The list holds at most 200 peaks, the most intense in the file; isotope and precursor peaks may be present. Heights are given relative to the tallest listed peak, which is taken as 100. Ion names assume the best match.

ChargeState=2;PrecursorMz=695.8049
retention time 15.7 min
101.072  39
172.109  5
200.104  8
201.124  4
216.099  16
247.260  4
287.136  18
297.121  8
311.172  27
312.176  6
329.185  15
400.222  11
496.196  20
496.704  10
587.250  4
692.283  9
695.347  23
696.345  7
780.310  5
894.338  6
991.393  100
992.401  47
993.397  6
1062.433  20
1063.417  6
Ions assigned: y8 = 991.393; y8 isotope = 992.401; imm Q = 101.072; b3-H2O = 311.172; y9 = 1062.433; y8++ = 496.196; int(SQA) = 287.136; int(SQ) = 216.099; b3 = 329.185; b4 = 400.222; y5 = 692.283; int(QA) = 200.104; y8 2nd isotope = 993.397; b3-H2O isotope = 312.176; y7 = 894.338; int(QA-CO) = 172.109; b2 = 201.124
Call: ISQAPSDNDQC[Carbamidomethyl]R, 90%
Organism: Marchantia polymorpha

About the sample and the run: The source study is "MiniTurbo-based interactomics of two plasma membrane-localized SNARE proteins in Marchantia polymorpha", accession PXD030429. Source organism: Marchantia polymorpha. Enzyme: trypsin. Run on Q Exactive, fragmented with HCD.